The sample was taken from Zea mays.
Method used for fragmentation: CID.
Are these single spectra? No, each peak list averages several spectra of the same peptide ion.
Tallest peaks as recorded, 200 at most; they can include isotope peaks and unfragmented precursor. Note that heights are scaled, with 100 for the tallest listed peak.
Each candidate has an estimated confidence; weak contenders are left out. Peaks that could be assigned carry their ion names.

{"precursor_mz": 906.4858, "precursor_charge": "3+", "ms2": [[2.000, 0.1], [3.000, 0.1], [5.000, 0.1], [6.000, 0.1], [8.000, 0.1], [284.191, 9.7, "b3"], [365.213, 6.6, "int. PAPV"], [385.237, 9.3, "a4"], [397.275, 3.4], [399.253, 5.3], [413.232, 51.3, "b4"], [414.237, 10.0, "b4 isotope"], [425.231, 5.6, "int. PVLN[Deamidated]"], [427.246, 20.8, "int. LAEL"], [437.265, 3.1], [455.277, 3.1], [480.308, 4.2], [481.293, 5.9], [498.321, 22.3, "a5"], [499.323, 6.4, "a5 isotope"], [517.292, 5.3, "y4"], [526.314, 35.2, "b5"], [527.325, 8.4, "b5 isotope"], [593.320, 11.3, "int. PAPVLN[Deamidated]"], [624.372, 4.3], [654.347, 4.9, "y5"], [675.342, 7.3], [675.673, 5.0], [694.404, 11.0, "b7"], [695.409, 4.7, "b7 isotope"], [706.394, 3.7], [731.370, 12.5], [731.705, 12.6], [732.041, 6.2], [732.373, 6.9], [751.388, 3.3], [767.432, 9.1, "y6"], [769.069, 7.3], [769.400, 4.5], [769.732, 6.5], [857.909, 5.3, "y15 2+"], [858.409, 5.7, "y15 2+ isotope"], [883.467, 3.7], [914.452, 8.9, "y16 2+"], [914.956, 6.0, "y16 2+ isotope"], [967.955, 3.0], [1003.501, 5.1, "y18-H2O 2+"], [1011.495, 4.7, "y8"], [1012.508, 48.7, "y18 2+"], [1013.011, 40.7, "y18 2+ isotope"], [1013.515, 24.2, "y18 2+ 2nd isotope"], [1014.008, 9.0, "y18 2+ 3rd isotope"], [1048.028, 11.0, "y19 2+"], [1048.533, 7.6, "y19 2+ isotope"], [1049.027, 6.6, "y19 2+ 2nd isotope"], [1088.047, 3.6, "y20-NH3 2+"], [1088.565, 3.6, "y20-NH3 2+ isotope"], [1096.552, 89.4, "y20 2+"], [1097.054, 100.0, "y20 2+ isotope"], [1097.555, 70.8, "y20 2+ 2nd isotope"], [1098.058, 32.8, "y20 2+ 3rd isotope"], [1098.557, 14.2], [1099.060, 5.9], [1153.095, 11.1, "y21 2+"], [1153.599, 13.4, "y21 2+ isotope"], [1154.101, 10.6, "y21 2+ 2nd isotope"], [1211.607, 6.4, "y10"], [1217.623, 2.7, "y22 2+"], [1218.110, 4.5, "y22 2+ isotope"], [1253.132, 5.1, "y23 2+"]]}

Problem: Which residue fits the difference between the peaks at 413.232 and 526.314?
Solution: Gap: 113.082 | Match: leucine or isoleucine (L/I) | Residue mass: 113.084

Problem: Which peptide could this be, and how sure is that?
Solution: VLAELPAPVLN[Deamidated]GTMVTVEDLHQELK
Assignment confidence: 99%

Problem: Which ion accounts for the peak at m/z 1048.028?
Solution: Assignment for m/z 1048.028: y19 2+, i.e. the last 19 residues (APVLNGTMVTVEDLHQELK), charge 2+.

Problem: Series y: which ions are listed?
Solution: y4, y5, y6, y8, y10, y15, y16, y18, y19, y20, y21, y22 and y23.

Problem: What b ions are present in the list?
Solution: b3, b4, b5 and b7.